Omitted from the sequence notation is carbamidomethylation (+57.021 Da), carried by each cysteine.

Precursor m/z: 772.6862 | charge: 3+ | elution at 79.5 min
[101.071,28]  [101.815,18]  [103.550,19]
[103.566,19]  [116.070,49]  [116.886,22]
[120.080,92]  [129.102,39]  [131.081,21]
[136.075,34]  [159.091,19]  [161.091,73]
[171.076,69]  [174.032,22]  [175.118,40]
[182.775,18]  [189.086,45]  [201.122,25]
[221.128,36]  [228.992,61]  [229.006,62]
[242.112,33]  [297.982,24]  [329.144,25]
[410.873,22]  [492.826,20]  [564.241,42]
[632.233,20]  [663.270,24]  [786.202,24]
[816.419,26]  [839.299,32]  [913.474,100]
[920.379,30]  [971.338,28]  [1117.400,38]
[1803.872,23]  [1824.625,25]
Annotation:
F immonium: 120.08
a2: 161.09
b2-H2O: 171.08
y1: 175.12
b2: 189.09
b3-H2O: 242.11
b4-H2O: 329.14
y4: 564.24
y6: 839.30
y15-NH3++: 920.38
y8: 1117.40
Top candidate: TSASIILRGANDFMCDEMER
Confidence: probable, 90%
Modified residues: only the fixed ones
Calculated mass: 2315.0344 Da
Error: +1.0 ppm
Matched intensity: 39%
Backbone bonds with an ion: 5 of 19
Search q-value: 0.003
Organism: Homo sapiens
Observed mass: 2315.037 Da
Residues whose order the peaks leave open: T1-S2, A3-D12, F13-M14, C15-D16, E17-E19

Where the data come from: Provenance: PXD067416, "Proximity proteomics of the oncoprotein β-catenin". The biological source of the sample is Homo sapiens. Sample details: strain: HEK293T; material: cells, streptavidin pull-down of biotinylated proteins; treatment: biotin; dose: 500 µM biotin; time: 0.5 h biotin labelling; medium: DMEM with 10% fetal bovine serum. Peptides were generated by digestion with trypsin. The mass spectrometer used was LTQ Orbitrap Velos, with HCD as the fragmentation method.